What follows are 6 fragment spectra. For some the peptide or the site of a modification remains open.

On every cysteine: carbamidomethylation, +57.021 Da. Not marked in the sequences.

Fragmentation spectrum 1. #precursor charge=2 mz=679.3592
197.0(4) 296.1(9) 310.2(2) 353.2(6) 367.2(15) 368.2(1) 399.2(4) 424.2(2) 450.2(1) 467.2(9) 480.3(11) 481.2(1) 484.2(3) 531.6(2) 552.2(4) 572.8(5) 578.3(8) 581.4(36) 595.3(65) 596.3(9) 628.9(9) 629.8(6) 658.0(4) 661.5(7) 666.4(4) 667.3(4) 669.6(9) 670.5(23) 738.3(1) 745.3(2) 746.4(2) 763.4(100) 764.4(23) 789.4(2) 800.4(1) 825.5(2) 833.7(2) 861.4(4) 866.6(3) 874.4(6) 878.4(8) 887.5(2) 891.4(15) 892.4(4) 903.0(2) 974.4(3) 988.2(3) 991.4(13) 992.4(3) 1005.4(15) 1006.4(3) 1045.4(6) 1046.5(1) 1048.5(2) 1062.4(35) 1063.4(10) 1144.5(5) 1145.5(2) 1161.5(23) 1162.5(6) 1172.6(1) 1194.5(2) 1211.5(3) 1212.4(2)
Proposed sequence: [Delta:H(2)C(2)]-VAVGNQPADIGYK
Chance of being right: 65%
Other candidates: other (35%)
Peak assignments: y2 at 310.2, y3 at 367.2, y4 at 480.3, y6 at 666.4, y7 at 763.4, y8 at 891.4, y9 at 1005.4, y10 at 1062.4, y10++ at 531.6, y11 at 1161.5, y11++ at 581.4, b2 at 197.0, b3 at 296.1, b4 at 353.2, b5 at 467.2, b9 at 878.4, b10 at 991.4, b11 at 1048.5, b12 at 1211.5, y8-NH3 at 874.4, y10-NH3 at 1045.4, y11-NH3 at 1144.5, b5-NH3 at 450.2, b9-NH3 at 861.4, b10-NH3 at 974.4, b12-NH3 at 1194.5, b6-NH3 or y5-NH3 at 578.3, y5 or b6 at 595.3, precursor-H2O++ at 670.5, y3 isotope at 368.2, y4 isotope at 481.2, y7 isotope at 764.4, y8 isotope at 892.4, b10 isotope at 992.4, y9 isotope at 1006.4, y10-NH3 isotope at 1046.5, y10 isotope at 1063.4, y11-NH3 isotope at 1145.5, y11 isotope at 1162.5, b12 isotope at 1212.4

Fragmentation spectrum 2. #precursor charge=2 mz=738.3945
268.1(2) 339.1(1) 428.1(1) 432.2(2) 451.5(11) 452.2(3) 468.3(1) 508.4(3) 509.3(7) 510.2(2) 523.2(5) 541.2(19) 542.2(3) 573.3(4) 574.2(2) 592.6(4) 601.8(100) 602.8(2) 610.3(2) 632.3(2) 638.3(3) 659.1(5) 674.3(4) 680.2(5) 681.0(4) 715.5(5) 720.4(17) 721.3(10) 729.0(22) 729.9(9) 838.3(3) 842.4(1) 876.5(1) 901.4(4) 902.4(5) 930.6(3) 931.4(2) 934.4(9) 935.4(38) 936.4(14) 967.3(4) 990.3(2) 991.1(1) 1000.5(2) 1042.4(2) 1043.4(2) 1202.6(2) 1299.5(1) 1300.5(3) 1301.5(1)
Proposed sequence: ASDPGLPAEEPK[Label:2H(4)]EK[Label:2H(4)]
Chance of being right: 99%
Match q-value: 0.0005
Peak assignments: y4 at 509.3, y8 at 935.4, y11++ at 601.8, b5 at 428.1, b6 at 541.2, b9 at 838.3, b10 at 967.3, b6-H2O at 523.2, a7 at 610.3, precursor-H2O++ at 729.0, y4 isotope at 510.2, b6 isotope at 542.2, y8 isotope at 936.4

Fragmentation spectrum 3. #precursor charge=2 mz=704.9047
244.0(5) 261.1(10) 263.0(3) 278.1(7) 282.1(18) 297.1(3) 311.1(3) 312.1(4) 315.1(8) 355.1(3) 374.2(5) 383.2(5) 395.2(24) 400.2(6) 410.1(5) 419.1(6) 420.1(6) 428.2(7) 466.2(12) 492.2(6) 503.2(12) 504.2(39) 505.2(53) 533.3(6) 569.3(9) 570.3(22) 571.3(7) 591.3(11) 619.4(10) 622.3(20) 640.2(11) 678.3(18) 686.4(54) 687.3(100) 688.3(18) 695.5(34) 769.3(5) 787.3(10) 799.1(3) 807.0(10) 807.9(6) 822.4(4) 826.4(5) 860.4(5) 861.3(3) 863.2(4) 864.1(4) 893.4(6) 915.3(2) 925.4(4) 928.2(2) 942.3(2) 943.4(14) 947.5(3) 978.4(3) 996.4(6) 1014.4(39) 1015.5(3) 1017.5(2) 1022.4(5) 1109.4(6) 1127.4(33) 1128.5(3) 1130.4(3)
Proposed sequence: SSVLEALSGVALPR[Label:13C(6)15N(4)]
Chance of being right: 99%
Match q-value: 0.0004
Peak assignments: y2 at 282.1, y3 at 395.2, y4 at 466.2, y6 at 622.3, y7++ at 355.1, y8 at 822.4, y9 at 893.4, y10 at 1022.4, b8 at 787.3, b10 at 943.4, b11 at 1014.4, b12 at 1127.4, b6-H2O at 569.3, b8-H2O at 769.3, b9-H2O at 826.4, b10-H2O at 925.4, b11-H2O at 996.4, b12-H2O at 1109.4, precursor-H2O++ at 695.5, b11 isotope at 1015.5, b12 isotope at 1128.5

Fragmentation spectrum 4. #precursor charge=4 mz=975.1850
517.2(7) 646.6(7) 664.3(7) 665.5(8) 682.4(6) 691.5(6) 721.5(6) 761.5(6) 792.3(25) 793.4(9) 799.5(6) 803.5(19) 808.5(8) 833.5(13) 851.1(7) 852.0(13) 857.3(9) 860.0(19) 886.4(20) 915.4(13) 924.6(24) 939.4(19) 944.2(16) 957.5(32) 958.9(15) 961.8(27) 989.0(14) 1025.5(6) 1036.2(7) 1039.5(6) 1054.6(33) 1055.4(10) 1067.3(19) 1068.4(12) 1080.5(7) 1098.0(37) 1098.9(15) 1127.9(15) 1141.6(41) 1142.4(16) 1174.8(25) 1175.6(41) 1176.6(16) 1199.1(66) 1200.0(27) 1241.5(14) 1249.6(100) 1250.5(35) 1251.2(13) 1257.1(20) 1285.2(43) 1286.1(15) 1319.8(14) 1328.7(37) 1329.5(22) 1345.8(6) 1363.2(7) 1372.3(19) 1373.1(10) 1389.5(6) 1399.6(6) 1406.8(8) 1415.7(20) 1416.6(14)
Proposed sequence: KSWDFGAFQSSSATDSSMEEIFQHLM[Oxidation]AYHQEASK selected as M+1
Chance of being right: 99%
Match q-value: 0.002
Peak assignments: y9 at 1080.5, y13++ at 803.5, y14++ at 860.0, y15++ at 924.6, y17++ at 1054.6, y18++ at 1098.0, y19++ at 1141.6, y19+++ at 761.5, y20++ at 1199.1, y21++ at 1249.6, y21+++ at 833.5, y22++ at 1285.2, y22+++ at 857.3, y24++ at 1372.3, y25++ at 1415.7, y25+++ at 944.2, y33+++ at 1257.1, b4 at 517.2, b5 at 664.3, b6 at 721.5, b7 at 792.3, b8 at 939.4, b11 at 1241.5, b13 at 1399.6, b15++ at 808.5, b16++ at 852.0, b19++ at 1025.5, y6-NH3 at 682.4, y24-H2O++ at 1363.2, y25-H2O++ at 1406.8, a9 at 1039.5, b17-H2O++ or y23+++ at 886.4, y8-H2O or y24+++ at 915.4, y16++ or b26+++ at 989.0, y23++ or b12 at 1328.7, b7 isotope at 793.4

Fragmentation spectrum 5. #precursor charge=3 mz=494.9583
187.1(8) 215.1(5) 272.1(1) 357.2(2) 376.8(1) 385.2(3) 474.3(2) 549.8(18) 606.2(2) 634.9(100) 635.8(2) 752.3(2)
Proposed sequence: TIGILTK[Label:2H(4)]PDLMDR[Label:13C(6)]
Chance of being right: 90%
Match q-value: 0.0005
Peak assignments: y6 at 752.3, y9++ at 549.8, y10++ at 606.2, y11++ at 634.9, b2 at 215.1, b3 at 272.1, b4 at 385.2, a2 at 187.1

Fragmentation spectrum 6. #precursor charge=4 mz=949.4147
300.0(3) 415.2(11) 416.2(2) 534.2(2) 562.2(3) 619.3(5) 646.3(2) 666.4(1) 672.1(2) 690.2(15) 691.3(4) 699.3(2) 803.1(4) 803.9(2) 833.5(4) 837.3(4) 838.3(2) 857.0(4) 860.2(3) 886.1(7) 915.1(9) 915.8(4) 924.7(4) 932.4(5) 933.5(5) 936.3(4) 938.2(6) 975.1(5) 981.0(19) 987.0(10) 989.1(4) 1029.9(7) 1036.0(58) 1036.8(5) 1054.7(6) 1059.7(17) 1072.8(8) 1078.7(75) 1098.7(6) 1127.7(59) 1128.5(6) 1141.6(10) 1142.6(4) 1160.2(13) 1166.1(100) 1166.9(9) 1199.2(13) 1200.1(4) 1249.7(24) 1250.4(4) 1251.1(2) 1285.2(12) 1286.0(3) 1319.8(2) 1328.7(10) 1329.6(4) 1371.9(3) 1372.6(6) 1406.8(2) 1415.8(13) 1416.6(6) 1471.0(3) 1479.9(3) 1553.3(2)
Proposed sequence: [Delta:H(2)C(2)]-SWDFGAFQSSSATDSSMEEIFQHLM[Oxidation]AYHQEASK
Chance of being right: 75%
Other candidates: [Delta:H(2)C(2)]-SWDFGAFQSSSATDSSM[Oxidation]EEIFQHLMAYHQEASK (15%)
Peak assignments, assuming the first: y6 at 699.3, y8 at 933.5, y14++ at 860.2, y15++ at 924.7, y16++ at 989.1, y17++ at 1054.7, y19++ at 1141.6, y20++ at 1199.2, y21++ at 1249.7, y21+++ at 833.5, y22++ at 1285.2, y23++ at 1328.7, y24+++ at 915.1, y25++ at 1415.8, y26++ at 1479.9, y26+++ at 987.0, y27++ at 1553.3, y27+++ at 1036.0, y28+++ at 1059.7, y30+++ at 1127.7, y31+++ at 1166.1, b2 at 300.0, b3 at 415.2, b5 at 619.3, b6 at 690.2, b7 at 837.3, y29+++ or b28+++ at 1078.7, b21-H2O++ or y31-H2O+++ at 1160.2, b3 isotope at 416.2, b6 isotope at 691.3, b7 isotope at 838.3

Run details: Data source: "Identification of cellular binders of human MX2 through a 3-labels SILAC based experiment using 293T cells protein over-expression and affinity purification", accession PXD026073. Organism of origin: Homo sapiens. Digestion: trypsin. Recorded on LTQ Orbitrap Velos. Expect fragment mass errors of up to 0.5 m/z.